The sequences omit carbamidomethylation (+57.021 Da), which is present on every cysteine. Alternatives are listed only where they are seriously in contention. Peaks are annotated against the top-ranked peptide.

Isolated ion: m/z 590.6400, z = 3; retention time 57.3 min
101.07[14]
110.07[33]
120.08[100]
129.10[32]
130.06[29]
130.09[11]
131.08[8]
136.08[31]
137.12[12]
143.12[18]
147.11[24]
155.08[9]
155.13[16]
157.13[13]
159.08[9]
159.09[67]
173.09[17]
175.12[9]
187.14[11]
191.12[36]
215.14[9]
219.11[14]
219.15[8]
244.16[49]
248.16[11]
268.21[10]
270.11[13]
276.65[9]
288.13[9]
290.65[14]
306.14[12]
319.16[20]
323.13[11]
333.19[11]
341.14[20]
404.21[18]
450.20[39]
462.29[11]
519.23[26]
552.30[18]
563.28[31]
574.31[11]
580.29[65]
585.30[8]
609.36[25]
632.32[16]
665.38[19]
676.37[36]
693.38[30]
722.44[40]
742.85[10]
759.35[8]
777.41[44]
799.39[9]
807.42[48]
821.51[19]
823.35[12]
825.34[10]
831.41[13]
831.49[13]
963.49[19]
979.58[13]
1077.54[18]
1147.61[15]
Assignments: y1+ +K = 147.11, y3+ +GD = 319.16, y4+ +M = 450.20, y5+ +I = 563.28, y6+ +L = 676.37, y7+ +T = 777.41, y8+ +W = 963.49, y9+ +N = 1077.54, b6+ = 580.29, b6++ = 290.65, b7+ +I = 693.38, b8+ +N = 807.42, b8++ = 404.21, y1-H2O+ = 129.10, y1-NH3+ = 130.09, a6+ = 552.30, a7+ = 665.38, immonium H = 110.07, immonium W = 159.09
Top candidate: HRGASAINWTLIMGDK
Estimated confidence: secure, 99%
Mods: none | Calculated mass: 1768.9043 Da | Precursor mass error: -3.4 ppm | Explained intensity: 43% | Bond coverage: 9 of 15 | Protein match: Mitochondrial 10-formyltetrahydrofolate dehydrogenase (ALDH1L2, Q3SY69) | Species: Homo sapiens | Neutral mass: 1768.898 Da | Residues whose order the peaks leave open: H1-A6, G14-D15

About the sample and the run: The origin of the sample is Homo sapiens. Conditions of this sample: strain: HEK293; material: cells; method: SILAC labelling; fraction: 12. Enzyme: trypsin. Fragmentation mode: HCD.